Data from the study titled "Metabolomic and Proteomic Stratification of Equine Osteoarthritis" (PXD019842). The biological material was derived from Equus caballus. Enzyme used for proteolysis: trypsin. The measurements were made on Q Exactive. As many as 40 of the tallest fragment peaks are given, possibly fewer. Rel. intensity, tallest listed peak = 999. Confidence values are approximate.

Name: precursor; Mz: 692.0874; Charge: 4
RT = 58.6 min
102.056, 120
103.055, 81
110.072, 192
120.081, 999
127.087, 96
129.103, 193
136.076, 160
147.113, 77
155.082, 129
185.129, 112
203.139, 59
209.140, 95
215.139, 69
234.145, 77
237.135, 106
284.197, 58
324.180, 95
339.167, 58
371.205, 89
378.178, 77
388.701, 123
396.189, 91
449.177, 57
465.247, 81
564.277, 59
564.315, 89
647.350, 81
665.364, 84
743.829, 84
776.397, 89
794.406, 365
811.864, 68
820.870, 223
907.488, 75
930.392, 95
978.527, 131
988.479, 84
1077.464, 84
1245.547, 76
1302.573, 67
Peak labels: 120.081: imm. F; 794.406: b7; 820.870: y16++; 129.103: y1-H2O; 110.072: imm. H; 978.527: b9; 155.082: internal PG; 388.701: b7-H2O++; 102.056: imm. E; 185.129: internal IA; 237.135: b2; 127.087: internal PG-CO; 209.140: a2; 324.180: b6-H2O++; 930.392: y8; 396.189: internal PGPSG; 564.315: b5; 776.397: b7-H2O; 371.205: y3; 1077.464: y9; 743.829: y14++; 665.364: b6; 647.350: b6-H2O; 465.247: b4; 147.113: y1; 234.145: y2; 1245.547: y11; 907.488: b8; 811.864: y16-H2O++; 1302.573: y12; 339.167: internal PGPS
Proposed peptide: HVLDVTEIAFPGPSGPAFSNQDDHSK 99%
Bonds covered: 16 of 25; Protein match: Deoxyribonuclease-2-alpha (DNASE2, F7BNI3); Precursor neutral mass: 2764.320 Da